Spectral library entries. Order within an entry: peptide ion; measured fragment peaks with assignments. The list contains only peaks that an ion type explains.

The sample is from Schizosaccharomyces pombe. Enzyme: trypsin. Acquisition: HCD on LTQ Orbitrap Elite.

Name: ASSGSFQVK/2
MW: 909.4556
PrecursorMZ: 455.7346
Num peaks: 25
129.101 3 y1-H2O
130.085 3 y1-NH3
131.081 29 a2
141.064 3 b2-H2O
145.060 3 SG internal
147.075 3 SS-CO internal
147.113 9 y1
159.076 35 b2
175.071 6 SS internal
228.097 9 b3-H2O
246.180 5 y2
285.120 2 b4-H2O
324.179 3 y6-H2O++
367.694 74 y7-H2O++
374.240 4 y3
376.700 11 y7++
420.218 6 y8++
446.730 8 parent-H2O++
521.310 12 y4
608.340 15 y5
665.362 45 y6
734.376 6 y7-H2O
752.393 100 y7
821.416 4 y8-H2O
839.425 18 y8
Estimated probability: 99%

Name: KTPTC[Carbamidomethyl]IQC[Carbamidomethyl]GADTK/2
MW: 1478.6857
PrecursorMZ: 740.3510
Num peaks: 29
129.102 37 y1-H2O
147.113 5 y1
199.108 4 TP internal
212.139 8 b2-H2O
230.150 24 b2
248.161 38 y2
359.136 2 PTC[Carbamidomethyl] internal
363.190 4 y3
491.244 4 y5
577.249 2 y10++
616.771 4 b11++
625.778 100 y11++
651.273 5 y6
667.298 8 b12++
676.302 26 y12++
701.354 2 b6
731.345 35 parent-H2O++
731.844 36 parent-NH3++
779.340 6 y7
829.418 2 b7
892.422 5 y8
1052.448 7 y9
1117.491 3 b10
1153.500 5 y10
1232.543 24 b11
1250.549 50 y11
1333.571 4 b12
1334.554 3 y12-NH3
1351.594 9 y12
Estimated probability: 99%

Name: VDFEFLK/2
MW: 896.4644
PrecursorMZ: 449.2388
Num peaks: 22
120.080 7 immonium F
129.102 2 y1-H2O
130.086 2 y1-NH3
147.112 7 y1
187.108 22 a2
215.102 24 b2
235.108 1 DF-CO internal
249.124 1 FE-CO internal
260.197 8 y2
263.102 2 DF internal
277.118 6 FE internal
342.191 3 y5++
362.171 1 b3
392.145 8 DFE internal
407.265 10 y3
424.186 8 FEF internal
518.300 1 y4-H2O
536.308 10 y4
539.213 6 DFEF internal
683.375 66 y5
780.393 5 y6-H2O
798.402 100 y6
Estimated probability: 99%

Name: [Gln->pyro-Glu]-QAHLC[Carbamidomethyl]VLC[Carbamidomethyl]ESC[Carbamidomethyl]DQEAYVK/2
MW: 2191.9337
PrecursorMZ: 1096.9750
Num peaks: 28
147.112 27 y1
246.181 35 y2
320.134 63 b3
405.227 24 a4
409.243 48 y3
433.219 69 b4
480.284 27 y4
593.250 59 b5
609.322 19 y5
692.318 100 b6
737.382 25 y6
805.401 84 b7
857.342 37 b14++
892.854 17 b15++
937.416 15 y15++
965.434 30 b8
1005.933 27 y16++
1087.971 34 parent-H2O++
1094.480 37 b9
1099.465 46 y9
1181.492 13 b10
1228.508 28 y10
1388.543 89 y11
1456.554 24 b12
1501.630 85 y12
1713.652 25 b14
1760.731 54 y14
1784.706 33 b15
Estimated probability: 99%

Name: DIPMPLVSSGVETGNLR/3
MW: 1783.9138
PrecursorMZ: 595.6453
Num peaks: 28
175.118 5 y1
201.106 18 PM-CO internal
201.123 100 a2
211.145 12 IP internal
229.100 13 PM internal
229.118 25 b2
280.662 5 y5++
310.212 13 PLV internal
326.170 10 b3
336.175 6 y6-H2O++
439.238 15 IPMP internal
459.267 24 y4
538.306 19 PMPLV internal
560.315 45 y5
607.323 5 y12-H2O++
655.850 9 y13-H2O++
664.861 58 y13++
671.347 10 y6-H2O
689.358 65 y6
730.384 9 y14++
778.909 32 y15++
779.410 36 y15++ isotope
788.434 10 y7
845.445 14 y8
932.483 14 y9
997.493 11 b10
1019.511 26 y10
1118.587 10 y11
Estimated probability: 99%